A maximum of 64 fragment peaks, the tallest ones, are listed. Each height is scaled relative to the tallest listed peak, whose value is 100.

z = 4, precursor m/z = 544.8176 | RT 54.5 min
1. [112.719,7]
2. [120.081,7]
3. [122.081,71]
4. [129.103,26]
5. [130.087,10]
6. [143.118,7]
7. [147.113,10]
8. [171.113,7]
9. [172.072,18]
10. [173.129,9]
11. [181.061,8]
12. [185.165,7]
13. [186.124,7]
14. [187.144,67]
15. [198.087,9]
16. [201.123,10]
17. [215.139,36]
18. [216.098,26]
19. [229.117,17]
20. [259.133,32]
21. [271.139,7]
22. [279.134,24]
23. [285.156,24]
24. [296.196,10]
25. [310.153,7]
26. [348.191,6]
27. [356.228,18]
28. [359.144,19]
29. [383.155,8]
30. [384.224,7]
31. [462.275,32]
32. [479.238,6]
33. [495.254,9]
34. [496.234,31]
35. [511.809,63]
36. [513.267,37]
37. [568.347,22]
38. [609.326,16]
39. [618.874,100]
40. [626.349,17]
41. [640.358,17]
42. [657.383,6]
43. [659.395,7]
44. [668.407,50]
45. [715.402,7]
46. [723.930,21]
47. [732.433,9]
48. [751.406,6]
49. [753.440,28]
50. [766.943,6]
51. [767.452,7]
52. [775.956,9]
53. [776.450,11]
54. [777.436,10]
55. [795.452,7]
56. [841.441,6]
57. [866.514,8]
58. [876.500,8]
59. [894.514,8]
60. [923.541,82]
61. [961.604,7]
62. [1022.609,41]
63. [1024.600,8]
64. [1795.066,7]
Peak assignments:
147.11	y1
640.36	y5
753.44	y6
866.51	y7
923.54	y8
462.28	y8^2
1022.61	y9
511.81	y9^2
568.35	y10^2
618.87	y11^2
668.41	y12^2
732.43	y13^2
775.96	y14^2
171.11	b2
285.16	b3
384.22	b4
513.27	b5
626.35	b6
841.44	b8
129.10	y1-H2O
130.09	y1-NH3
723.93	y13-NH3^2
766.94	y14-H2O^2
495.25	b5-H2O
496.23	b5-NH3
609.33	b6-NH3
143.12	a2
356.23	a4
172.07	internal GN
173.13	internal IS-CO
187.14	internal TI-CO
198.09	internal SQ-H2O
201.12	internal IS
215.14	internal TI
216.10	internal SQ
229.12	internal VE
271.14	internal GNV
767.45	y14-H2O^2 isotope
Leading candidate: IGNVEISQVTIVGIIRHAEK
Probability: 99%
Modifications: none; Error: +1.7 ppm; Explained intensity: 75%; Backbone bonds with an ion: 15 of 19; Organism: Homo sapiens; Precursor neutral mass: 2175.241 Da; Residues whose order the peaks leave open: I1-G2, R16-E19

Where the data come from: The biological source of the sample is Homo sapiens. Digestion enzyme: trypsin. Fragmentation by HCD.